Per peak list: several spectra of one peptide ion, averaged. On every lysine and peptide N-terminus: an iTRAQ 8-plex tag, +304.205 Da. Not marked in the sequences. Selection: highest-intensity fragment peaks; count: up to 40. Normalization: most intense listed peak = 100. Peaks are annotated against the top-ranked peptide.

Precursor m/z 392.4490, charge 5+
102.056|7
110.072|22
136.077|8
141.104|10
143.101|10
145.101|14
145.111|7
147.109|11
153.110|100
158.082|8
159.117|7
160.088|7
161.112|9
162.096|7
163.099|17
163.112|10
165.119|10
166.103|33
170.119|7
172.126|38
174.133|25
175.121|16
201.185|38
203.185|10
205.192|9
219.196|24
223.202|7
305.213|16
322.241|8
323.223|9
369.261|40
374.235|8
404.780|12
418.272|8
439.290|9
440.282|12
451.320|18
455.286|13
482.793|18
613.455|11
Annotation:
- 451.320: y1 +K
- 418.272: y4^2 +IDR
- 482.793: y5^2 +E
- 369.261: b1^2 +K
- 404.780: b2^2 +A
- 439.290: b3-18^2
- 102.056: immonium E
- 305.213: tag ion
Proposed peptide: KASVEIDRK (confidence 99%)
Modifications: only the fixed ones
Elemental formula: C65[13C]21H152N23[15N]3O24
Calculated monoisotopic mass: 1957.2088 Da
Matched intensity: 20%
Bonds covered: 5 of 8
Protein: Large ribosomal subunit protein bL20 (rplT, P0A7L3)
Location: 85-93
Species: Escherichia coli
Residues the ladder does not order: S3-V4, I6-R8

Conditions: The sample is from Escherichia coli. Precursors were fragmented using HCD.